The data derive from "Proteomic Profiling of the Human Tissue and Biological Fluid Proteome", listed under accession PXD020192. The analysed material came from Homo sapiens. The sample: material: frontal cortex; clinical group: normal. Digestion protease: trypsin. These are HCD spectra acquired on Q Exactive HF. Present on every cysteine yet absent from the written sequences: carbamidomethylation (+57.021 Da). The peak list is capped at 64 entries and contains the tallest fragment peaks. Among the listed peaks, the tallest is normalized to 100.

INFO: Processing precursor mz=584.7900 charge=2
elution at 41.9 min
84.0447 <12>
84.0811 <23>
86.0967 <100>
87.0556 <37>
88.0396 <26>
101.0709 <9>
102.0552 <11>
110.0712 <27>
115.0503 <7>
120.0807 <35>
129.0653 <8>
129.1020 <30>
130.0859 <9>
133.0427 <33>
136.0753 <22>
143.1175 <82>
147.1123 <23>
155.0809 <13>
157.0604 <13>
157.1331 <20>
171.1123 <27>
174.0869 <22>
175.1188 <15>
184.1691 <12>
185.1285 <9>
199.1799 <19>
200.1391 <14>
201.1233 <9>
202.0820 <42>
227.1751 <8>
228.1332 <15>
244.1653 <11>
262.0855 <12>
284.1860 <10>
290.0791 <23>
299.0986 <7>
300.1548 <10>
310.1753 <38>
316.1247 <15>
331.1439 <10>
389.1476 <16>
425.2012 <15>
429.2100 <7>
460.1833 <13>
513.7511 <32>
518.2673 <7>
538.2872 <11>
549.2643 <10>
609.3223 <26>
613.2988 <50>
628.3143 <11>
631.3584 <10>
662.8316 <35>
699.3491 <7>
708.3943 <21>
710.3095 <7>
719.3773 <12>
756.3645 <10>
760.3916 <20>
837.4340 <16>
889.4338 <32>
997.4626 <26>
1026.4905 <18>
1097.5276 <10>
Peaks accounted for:
- y1, 175.1188
- y4, 518.2673
- y5, 631.3584
- y6, 760.3916
- y7, 889.4338
- y8, 1026.4905
- y8(2+), 513.7511
- y9, 1097.5276
- y9(2+), 549.2643
- imm(E-18), 84.0447
- imm(L/I), 86.0967
- imm(Q), 101.0709
- imm(E), 102.0552
- imm(H), 110.0712
Leading candidate: AAHEELQQSR (prob. 95%)
Modified residues: none | Mass error: +1.9 ppm | Explained intensity: 24% | Bonds covered: 7 of 9 | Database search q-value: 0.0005 | Cleavage: one end was not made by the enzyme | Stretches of unproven order: Q7-S9